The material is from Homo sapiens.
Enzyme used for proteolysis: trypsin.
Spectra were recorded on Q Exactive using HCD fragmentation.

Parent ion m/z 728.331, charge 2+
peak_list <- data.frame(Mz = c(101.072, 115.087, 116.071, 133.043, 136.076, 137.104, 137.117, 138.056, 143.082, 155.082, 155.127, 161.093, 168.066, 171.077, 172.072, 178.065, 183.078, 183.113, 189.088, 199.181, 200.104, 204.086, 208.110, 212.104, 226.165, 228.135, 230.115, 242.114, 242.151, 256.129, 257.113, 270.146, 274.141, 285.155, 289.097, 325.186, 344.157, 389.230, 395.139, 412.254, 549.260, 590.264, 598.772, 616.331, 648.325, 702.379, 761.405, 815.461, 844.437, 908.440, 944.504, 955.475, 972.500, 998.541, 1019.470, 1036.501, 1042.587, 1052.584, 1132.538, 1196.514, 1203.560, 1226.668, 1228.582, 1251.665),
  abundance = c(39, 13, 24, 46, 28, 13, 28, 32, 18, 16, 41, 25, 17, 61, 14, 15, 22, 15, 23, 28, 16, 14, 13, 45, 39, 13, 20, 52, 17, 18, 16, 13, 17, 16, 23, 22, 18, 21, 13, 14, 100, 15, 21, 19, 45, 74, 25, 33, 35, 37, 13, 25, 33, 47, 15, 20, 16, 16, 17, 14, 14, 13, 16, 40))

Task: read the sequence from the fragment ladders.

Precursor: m/z 728.331; charge: 2+; neutral mass: 1454.647 Da.

For the y series, read from the C-terminus and start from water plus a proton (19.018):
y1 155.127: +136.109 = K(+8.01)
y2 226.165: +71.038 = A
y3 389.230: +163.065 = Y
y4 549.260: +160.030 = C(+57.02)
y5 648.325: +99.065 = V
y6 761.405: +113.080 = L/I
y7 908.440: +147.035 = M(+15.99)
y8 1036.501: +128.061 = Q
y9 1196.514: +160.013 = C(+57.02)
From the last y ion up to MH+: 259.14 = a mass that would fit K + M

These singly charged ions give only part of the sequence: [259.14]C[+57.0215]QM[+15.9949]LVC[+57.0215]YAK[+8.0142]. Leu and Ile weigh the same, so both are written L.

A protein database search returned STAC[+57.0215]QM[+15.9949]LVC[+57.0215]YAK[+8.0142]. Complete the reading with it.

The gap of 259.14 is STA, calculated 259.117.
Peptide mass: 1454.645 Da (calculated).

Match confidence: confident
Ions assigned: 155.127 y1, 226.165 y2, 389.230 y3, 549.260 y4, 648.325 y5, 761.405 y6, 908.440 y7, 1036.501 y8, 1196.514 y9, 598.772 y9++, 189.088 b2, 137.117 y1-H2O, 1019.470 y8-NH3, 1132.538 y9-CH4SO, 590.264 y9-NH3++, 171.077 b2-H2O, 242.114 b3-H2O, 161.093 a2, 395.139 int. C[+57.0215]YA, 101.072 immonium Q, 133.043 immonium C(cam), 136.076 immonium Y